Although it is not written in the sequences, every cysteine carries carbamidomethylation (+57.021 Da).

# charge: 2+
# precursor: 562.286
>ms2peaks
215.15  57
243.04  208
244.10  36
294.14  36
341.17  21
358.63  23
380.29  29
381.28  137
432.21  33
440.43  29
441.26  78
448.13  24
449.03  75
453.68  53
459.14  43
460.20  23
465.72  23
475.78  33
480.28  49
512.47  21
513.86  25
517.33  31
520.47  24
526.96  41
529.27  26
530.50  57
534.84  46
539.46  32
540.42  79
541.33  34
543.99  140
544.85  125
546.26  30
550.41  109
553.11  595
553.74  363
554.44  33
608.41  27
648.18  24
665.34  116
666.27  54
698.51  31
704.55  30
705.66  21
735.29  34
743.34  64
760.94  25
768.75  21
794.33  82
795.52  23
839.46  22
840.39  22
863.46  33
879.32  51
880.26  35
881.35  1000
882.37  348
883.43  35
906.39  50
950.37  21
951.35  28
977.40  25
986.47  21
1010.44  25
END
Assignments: y_2 +FK at 294.14, y_3 +S at 381.28, y_4 +V at 480.28, y_6 +GQ at 665.34, y_7 +E at 794.33, y_8 +S at 881.35, y_9 +E at 1010.44, b_2 +LE at 243.04, b_4 +SE at 459.14, b_7 +GQV at 743.34, b_9 +SF at 977.40, y_8-H2O at 863.46, a_2 at 215.15, precursor-H2O++ at 553.11, y_6 isotope at 666.27, y_7 isotope at 795.52, y_8 isotope at 882.37
Peptide matches:
* LESEGQVSFK - almost certain
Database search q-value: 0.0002
Protein: glycine--tRNA ligase (KP509_20G009400, A0A8T2SFW8)
Position in protein: 491-500
Species: Ceratopteris richardii
Measured neutral mass: 1122.557 Da

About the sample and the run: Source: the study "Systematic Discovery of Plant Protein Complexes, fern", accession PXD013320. Source species: Ceratopteris richardii. The sample: run type: fraction series; material: frond extract; extract: native extract, size exclusion chromatography. Proteins were proteolysed with trypsin. For these measurements the instrument was Orbitrap Fusion. Fragment masses are of low resolution, good to about 0.5 m/z.